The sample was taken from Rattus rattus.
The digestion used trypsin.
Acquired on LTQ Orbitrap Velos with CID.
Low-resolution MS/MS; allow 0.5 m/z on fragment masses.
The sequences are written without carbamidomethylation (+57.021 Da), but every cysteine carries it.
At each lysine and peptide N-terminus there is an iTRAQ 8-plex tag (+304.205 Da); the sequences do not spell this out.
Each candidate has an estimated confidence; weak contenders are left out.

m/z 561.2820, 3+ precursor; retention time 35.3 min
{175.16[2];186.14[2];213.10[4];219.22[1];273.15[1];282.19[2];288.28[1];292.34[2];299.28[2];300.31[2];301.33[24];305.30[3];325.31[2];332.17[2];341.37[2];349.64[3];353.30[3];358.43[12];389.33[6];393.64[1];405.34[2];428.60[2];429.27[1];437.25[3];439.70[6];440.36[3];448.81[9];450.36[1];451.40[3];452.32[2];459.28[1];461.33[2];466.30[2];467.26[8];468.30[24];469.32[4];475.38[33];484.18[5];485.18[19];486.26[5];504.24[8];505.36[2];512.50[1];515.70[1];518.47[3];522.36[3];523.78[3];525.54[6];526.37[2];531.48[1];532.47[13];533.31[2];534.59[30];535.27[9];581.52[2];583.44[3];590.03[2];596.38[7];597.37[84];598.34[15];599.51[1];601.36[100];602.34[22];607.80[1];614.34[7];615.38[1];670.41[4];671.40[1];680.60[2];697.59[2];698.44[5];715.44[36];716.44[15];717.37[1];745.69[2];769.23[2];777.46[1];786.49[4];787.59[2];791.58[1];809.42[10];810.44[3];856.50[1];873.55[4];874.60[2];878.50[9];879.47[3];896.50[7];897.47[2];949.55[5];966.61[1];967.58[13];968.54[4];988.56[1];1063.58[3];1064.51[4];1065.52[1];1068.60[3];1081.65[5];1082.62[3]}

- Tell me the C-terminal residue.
  R (arginine).

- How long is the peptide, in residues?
  It has 12 residues.

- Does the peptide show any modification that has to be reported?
  No modification to report.

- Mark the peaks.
  301.33 = y5^2+, 358.43 = y6^2+, 389.33 = y3, 437.25 = y8^2+, 440.36 = a1, 448.81 = b5^2+, 468.30 = b1, 469.32 = b1 iso1, 475.38 = b6-H2O^2+, 504.24 = y4, 505.36 = y4 iso1, 532.47 = b7-H2O^2+, 534.59 = y10-H2O^2+, 583.44 = y5-H2O, 597.37 = b2, 598.34 = b2 iso1, 601.36 = y5, 602.34 = y5 iso1, 715.44 = y6, 716.44 = y6 iso1, 786.49 = y7, 787.59 = y7 iso1, 809.42 = b4, 810.44 = b4 iso1, 873.55 = y8, 874.60 = y8 iso1, 878.50 = b5-H2O, 879.47 = b5-H2O iso1, 896.50 = b5, 897.47 = b5 iso1, 967.58 = b6, 968.54 = b6 iso1, 1063.58 = b7-H2O, 1064.51 = b7-NH3, 1065.52 = b7-NH3 iso1, 1081.65 = b7, 1082.62 = b7 iso1

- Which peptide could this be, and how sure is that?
  - YEPDSANPDTLR: 0.99

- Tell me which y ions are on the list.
  y3, y4, y5, y6, y7 and y8.

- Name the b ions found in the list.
  b1, b2, b4, b5, b6 and b7.

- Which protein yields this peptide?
  tRNA (cytosine(34)-C(5))-methyltransferase (Nsun2, D4A3S8, Rattus norvegicus), residues 685 to 696.

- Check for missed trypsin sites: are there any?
  None present.